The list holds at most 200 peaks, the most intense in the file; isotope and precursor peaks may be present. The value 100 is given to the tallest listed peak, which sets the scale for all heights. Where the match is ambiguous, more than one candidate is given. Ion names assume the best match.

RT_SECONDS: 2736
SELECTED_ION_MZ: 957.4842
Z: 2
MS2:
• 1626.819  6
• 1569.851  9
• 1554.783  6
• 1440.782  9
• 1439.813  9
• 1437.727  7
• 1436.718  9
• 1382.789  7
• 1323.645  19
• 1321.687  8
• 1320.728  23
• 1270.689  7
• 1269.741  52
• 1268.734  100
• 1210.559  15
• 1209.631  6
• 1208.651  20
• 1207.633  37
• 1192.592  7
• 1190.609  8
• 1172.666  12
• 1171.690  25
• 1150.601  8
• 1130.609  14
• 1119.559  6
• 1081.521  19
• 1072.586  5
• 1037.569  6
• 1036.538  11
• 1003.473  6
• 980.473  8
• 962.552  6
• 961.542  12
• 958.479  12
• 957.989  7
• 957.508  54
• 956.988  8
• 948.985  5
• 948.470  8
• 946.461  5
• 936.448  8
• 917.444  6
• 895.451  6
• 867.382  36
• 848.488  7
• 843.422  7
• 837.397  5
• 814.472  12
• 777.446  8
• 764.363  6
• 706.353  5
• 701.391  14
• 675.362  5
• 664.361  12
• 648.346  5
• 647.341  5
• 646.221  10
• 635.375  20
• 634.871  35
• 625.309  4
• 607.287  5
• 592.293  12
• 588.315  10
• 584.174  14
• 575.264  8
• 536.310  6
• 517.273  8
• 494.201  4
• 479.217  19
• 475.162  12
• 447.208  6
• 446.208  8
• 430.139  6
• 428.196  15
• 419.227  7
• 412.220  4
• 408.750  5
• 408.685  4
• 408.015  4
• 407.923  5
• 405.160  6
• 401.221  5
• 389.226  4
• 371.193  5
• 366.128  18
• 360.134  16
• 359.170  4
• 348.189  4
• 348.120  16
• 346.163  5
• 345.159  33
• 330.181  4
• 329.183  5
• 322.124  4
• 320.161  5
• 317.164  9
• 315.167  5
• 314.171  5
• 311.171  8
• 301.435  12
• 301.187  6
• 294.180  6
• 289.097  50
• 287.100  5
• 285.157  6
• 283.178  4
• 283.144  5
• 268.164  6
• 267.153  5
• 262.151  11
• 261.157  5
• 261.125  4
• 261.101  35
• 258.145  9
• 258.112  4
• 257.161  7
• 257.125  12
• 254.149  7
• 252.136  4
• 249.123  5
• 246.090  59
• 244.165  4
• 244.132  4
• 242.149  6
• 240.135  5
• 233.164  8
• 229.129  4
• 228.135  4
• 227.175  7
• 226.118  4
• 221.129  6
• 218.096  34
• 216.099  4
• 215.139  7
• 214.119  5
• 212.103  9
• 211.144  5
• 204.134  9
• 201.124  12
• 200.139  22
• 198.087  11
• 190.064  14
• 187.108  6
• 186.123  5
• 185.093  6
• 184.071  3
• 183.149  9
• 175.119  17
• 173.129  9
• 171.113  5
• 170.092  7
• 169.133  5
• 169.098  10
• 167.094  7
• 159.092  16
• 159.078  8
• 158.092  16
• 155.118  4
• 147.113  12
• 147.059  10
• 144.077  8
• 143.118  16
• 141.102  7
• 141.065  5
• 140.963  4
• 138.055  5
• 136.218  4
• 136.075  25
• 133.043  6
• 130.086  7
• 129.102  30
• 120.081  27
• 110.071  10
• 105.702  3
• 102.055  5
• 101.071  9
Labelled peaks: 1268.734 y11+; 1269.741 y11+ isotope; 289.097 b2+; 261.101 a2+; 634.871 y11++; 120.081 immonium F; 1171.690 y10+; 635.375 y11++ isotope; 175.119 y1+; 360.134 b3+; 158.092 y1-NH3+; 701.391 y6+; 190.064 a1+; 814.472 y7+; 475.162 b4+; 961.542 y8+; 588.315 y5+; 646.221 b6+; 1439.813 y13+; 948.470 precursor-H2O++; 517.273 y4+; 1382.789 y12+; 257.161 y2-NH3+; 133.043 immonium C(cam); 962.552 y8+ isotope; 287.100 int DGN; 314.171 int LAE; 948.985 precursor-NH3++; 102.055 immonium E
Assignment: (+57.02)-C(+57.02)AADGNPPLFLLAENVR - more likely than not, 75%
Observed mass: 1912.954 Da

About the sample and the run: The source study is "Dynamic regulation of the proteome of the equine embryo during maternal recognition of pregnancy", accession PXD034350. Taxon: Equus caballus. Experimental condition: material: embryo (conceptus). Digested with trypsin. Setup: Q Exactive HF, HCD.